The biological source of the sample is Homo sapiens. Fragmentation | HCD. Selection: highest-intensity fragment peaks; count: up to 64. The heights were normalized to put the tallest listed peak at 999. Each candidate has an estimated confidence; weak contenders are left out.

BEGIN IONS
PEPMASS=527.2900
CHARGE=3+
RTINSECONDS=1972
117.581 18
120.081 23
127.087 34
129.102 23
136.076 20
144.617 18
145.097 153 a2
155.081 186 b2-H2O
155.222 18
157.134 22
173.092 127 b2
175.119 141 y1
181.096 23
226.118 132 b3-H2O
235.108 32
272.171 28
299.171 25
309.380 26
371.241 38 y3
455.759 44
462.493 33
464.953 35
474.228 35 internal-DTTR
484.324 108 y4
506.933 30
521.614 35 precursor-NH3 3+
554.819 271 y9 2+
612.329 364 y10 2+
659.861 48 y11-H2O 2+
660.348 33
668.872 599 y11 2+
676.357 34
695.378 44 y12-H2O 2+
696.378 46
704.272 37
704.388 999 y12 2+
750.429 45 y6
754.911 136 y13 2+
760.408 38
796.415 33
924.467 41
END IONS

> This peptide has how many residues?
Residues: 14.

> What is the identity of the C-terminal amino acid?
R, that is, arginine.

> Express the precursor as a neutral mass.
Computed: 1578.848 Da. Method: (m/z − 1.00728) × 3.

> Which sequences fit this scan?
ATALDTTRHELPVR
Reliability: very high, 99%

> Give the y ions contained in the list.
y1, y3, y4, y6, y9, y10, y11, y12 and y13.

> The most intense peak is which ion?
m/z 704.388, ion y12 2+, the last 12 residues (ALDTTRHELPVR), charge 2+.